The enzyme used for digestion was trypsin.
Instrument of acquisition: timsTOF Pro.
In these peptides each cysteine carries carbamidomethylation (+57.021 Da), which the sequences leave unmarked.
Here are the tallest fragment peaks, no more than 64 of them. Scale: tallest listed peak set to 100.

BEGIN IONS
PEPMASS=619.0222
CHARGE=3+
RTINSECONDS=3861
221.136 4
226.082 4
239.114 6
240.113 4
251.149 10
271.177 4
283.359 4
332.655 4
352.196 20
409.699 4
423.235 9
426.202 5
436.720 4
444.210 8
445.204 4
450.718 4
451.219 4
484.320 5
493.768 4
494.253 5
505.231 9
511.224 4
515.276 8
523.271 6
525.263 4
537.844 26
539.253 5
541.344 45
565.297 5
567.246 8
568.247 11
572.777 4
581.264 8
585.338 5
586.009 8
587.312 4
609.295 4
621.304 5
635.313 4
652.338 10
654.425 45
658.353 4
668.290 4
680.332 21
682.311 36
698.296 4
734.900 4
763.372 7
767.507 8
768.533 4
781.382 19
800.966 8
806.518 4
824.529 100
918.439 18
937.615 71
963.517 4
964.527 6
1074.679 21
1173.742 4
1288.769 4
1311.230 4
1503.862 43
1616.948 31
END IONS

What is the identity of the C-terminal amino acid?
Arginine [R].

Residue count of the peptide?
It has 18 residues.

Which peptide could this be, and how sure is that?
THLAGSDVHLGILGPVIR
How sure: 99%
Alternatives: none in contention

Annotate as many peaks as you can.
ion	m/z
b_2	239.11
internal HL	251.15
y_5++	271.18
b_7-H2O++	332.66
b_3	352.20
b_4	423.24
b_9-H2O++	450.72
y_4	484.32
y_10++	537.84
y_5	541.34
y_17+++	585.34
y_6	654.43
b_7	682.31
b_15++	734.90
b_8-H2O	763.37
y_7	767.51
b_8	781.38
y_8	824.53
b_9	918.44
y_9	937.62
y_10	1074.68
y_11	1173.74
y_12	1288.77
y_15	1503.86
y_16	1616.95